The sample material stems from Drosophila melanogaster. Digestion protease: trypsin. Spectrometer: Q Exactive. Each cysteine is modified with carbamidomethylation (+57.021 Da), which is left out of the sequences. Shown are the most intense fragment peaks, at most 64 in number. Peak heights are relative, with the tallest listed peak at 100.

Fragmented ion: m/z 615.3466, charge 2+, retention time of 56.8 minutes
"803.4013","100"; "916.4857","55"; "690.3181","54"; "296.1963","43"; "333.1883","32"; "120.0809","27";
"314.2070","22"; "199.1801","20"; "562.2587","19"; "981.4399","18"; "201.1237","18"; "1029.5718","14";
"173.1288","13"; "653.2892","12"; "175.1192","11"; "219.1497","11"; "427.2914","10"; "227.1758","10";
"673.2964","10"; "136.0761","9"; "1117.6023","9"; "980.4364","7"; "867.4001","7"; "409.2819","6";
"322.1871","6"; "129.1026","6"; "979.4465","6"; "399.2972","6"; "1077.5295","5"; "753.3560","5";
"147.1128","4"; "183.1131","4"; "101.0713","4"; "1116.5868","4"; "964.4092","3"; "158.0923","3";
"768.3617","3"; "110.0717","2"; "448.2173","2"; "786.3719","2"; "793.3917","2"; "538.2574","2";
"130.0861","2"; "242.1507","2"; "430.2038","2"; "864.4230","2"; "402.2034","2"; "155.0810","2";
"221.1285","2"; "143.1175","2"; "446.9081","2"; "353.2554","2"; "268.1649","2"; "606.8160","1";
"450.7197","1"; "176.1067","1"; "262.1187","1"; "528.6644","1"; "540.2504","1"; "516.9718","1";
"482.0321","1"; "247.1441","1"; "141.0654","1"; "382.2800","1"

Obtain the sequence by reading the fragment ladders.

With a charge of 2+, the precursor at m/z 615.3466 amounts to 1228.679 Da as a neutral molecule.

Starting from water plus a proton (19.018), the y series reads from the C-terminus:
y1 175.1192: +156.1014 = R
y3 333.1883: +158.0691 = perhaps A + S, or G + T (order unknown)
y4 448.2173: +115.0290 = D
y5 562.2587: +114.0414 = N
y6 690.3181: +128.0594 = Q
y7 803.4013: +113.0832 = L/I
y8 916.4857: +113.0844 = L/I
y9 1029.5718: +113.0861 = L/I
From the last y ion to the intact peptide (MH+): 200.11 = perhaps L/I + S, or T + V (order unknown)

Take a proton (1.007) as the start and read the b series from the N-terminus:
b2 201.1237: +200.1164 = perhaps L/I + S, or T + V (order unknown)
b3 314.2070: +113.0833 = L/I
b4 427.2914: +113.0844 = L/I

Putting the steps together: [200.1164 Da]LLLQND[158.0691 Da]R. This is not a full sequence. Leu and Ile weigh the same, so both are written L.

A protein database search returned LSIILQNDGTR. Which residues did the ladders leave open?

200.1164 Da is LS, whose residues add up to 200.116.
158.0691 Da is GT, whose residues add up to 158.069.
The whole peptide comes to 1228.678 Da, against 1228.679 measured.

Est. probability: 99%
Annotation:
803.4013,y7
916.4857,y8
690.3181,y6
296.1963,b3-H2O
333.1883,y3
314.2070,b3
199.1801,internal II-CO
562.2587,y5
201.1237,b2
1029.5718,y9
173.1288,a2
175.1192,y1
427.2914,b4
227.1758,internal II
673.2964,y6-NH3
409.2819,b4-H2O
399.2972,a4
183.1131,b2-H2O
101.0713,Q immonium
158.0923,y1-NH3
448.2173,y4
786.3719,y7-NH3
242.1507,internal LQ
430.2038,y4-H2O
402.2034,y7(2+)